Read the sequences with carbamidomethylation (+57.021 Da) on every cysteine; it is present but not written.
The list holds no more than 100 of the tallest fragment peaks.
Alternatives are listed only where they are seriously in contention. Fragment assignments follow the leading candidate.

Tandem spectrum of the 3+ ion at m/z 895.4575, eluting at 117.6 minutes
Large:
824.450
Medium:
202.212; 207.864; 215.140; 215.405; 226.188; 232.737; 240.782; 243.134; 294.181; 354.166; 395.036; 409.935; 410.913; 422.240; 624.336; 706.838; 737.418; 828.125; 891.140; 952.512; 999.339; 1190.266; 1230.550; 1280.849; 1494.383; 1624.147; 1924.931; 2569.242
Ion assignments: 215.140 a2; 243.134 b2; 294.181 y2; 354.166 b3-18; 422.240 y3; 624.336 y5; 737.418 y6; 824.450 y7; 952.512 y8
Peptide call: ELESTLSTVSNLEESIQSLTTQFK
Confidence: probable, 90%
Also possible: none found
Molecular formula: C115H190N28O45
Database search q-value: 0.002
Neutral mass: 2683.351 Da
Residues whose order the peaks leave open: E1-L2, E3-I16, F23-K24

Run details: The protease used was trypsin. Which instrument? Q Exactive.